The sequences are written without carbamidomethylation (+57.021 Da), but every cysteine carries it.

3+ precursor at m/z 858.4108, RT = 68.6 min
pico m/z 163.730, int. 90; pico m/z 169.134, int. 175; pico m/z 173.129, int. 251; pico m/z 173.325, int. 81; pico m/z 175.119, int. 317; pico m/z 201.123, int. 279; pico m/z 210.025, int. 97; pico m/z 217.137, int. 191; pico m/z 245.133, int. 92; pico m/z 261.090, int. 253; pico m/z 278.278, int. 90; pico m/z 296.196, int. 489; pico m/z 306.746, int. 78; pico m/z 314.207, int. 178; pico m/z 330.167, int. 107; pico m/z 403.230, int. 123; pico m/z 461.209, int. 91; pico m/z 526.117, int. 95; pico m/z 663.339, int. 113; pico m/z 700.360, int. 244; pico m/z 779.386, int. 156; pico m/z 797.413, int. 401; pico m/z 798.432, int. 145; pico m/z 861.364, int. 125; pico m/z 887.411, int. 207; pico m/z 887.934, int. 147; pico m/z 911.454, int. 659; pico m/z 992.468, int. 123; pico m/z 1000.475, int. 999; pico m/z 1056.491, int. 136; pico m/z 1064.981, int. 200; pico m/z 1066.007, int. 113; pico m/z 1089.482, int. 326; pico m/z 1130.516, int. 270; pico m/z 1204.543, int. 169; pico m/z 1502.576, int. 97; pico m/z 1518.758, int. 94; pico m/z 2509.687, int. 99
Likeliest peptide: LSLMEPESEFRDIDNPPAEVER
Certainty: confident
Mods: none
Calculated monoisotopic mass: 2572.2115 Da
Mass error: -0.4 ppm
Bond coverage: 11 of 21
Source protein: Perilipin-1 (PLIN1, O60240)
Position in protein: 407-428
Order taken from the database: L1-S2, P6-S8, F10-D14, P17-E19, V20-E21
Fragment assignments: {"a2": 173.129, "y1": 175.119, "b2": 201.123, "internal LM-CO": 217.137, "internal LM": 245.133, "internal ME": 261.090, "b3-H2O": 296.196, "b3": 314.207, "y3": 403.230, "internal SLME": 461.209, "y6": 700.360, "y13(2+)": 779.386, "y7": 797.413, "b8": 887.411, "y8": 911.454, "y17(2+)": 1000.475, "y18-NH3(2+)": 1056.491, "y18(2+)": 1064.981, "y19(2+)": 1130.516}

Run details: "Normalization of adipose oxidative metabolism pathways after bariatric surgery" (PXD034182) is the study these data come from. The origin of the sample is Homo sapiens. Sample details: material: subcutaneous abdominal adipose tissue; clinical group: morbid obesity; time: baseline (at surgery). Proteins were subjected to digestion with trypsin. Instrument used: Q Exactive HF. Fragmentation used: HCD.